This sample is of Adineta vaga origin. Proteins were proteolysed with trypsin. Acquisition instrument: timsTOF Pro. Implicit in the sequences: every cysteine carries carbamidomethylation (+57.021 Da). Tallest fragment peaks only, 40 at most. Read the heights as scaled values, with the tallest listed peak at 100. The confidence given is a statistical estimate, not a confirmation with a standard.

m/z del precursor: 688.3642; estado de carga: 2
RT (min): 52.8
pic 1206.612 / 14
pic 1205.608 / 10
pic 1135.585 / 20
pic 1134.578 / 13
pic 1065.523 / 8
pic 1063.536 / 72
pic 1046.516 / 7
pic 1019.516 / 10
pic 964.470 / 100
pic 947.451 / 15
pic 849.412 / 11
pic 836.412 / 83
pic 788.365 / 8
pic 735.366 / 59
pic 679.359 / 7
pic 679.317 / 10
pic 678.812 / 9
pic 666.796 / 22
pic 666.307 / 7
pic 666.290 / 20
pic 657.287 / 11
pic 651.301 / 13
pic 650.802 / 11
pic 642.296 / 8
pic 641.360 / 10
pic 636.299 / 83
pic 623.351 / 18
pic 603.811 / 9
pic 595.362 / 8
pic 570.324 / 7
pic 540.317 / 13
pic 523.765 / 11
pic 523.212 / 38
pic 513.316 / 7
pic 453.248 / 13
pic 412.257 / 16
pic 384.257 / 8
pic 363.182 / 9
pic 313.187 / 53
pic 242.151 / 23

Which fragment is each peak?
363.182: y3, 523.212: y4, 636.299: y5, 735.366: y6, 836.412: y7, 964.470: y8, 1063.536: y9, 1134.578: y10, 1205.608: y11, 242.151: b3, 313.187: b4, 412.257: b5, 540.317: b6, 641.360: b7, 947.451: y8-NH3, 1046.516: y9-NH3, 523.765: y9-NH3++, 623.351: b7-H2O, 679.359: precursor-H2O++, 1206.612: y11 isotope

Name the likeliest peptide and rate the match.
* AVAAVQTVICMGR, probability 0.99

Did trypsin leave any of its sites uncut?
Count: 0.

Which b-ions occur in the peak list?
b3, b4, b5, b6 and b7.